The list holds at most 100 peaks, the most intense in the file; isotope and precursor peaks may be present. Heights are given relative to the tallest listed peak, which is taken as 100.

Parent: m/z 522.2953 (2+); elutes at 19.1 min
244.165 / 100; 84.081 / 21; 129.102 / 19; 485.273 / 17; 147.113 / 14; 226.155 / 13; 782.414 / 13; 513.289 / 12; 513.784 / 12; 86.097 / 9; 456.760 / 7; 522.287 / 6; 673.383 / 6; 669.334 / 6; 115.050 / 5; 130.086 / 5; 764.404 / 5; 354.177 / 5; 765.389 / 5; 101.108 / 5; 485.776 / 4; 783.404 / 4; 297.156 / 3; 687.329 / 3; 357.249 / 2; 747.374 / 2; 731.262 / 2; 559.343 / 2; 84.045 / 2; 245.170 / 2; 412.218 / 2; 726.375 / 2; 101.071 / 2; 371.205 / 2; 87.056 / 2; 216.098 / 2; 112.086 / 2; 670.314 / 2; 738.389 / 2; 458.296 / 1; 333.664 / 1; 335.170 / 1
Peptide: QK(+114.04)NTTIPK, confident
Elemental formula: C44H78N14O15
Intensity explained: 80%
Backbone bonds with an ion: 6 of 7
From protein: AI607873 protein (Ifi207, B2RWU7)
Residues: 212-219
Protein's organism: Mus musculus
Observed mass: 1042.576 Da
Order taken from the database: Q1-K2
Interpreted peaks:
84.045,Imm-Q-17
84.081,Imm-K-17
86.097,Imm-L/I
87.056,Imm-N
101.071,a1
101.108,Imm-K
129.102,y1-18
130.086,y1-17
147.113,y1
216.098,internal NT
226.155,y2-18
244.165,y2
245.170,y2+i
335.170,b5-18^2
354.177,b2-17
357.249,y3
371.205,b2
458.296,y4
513.289,precursor-18^2
513.784,precursor-17^2
559.343,y5
669.334,b5-18
670.314,b5-17
673.383,y6
782.414,b6-18
783.404,b6-17

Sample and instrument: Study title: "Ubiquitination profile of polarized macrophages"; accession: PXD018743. The origin of the sample is Mus musculus. Experimental condition: material: macrophages; treatment: interleukin-4; extract: K-ε-GG ubiquitin remnant peptide enrichment. The proteins were cleaved with trypsin. MS2 spectra: HCD, acquired on Q Exactive.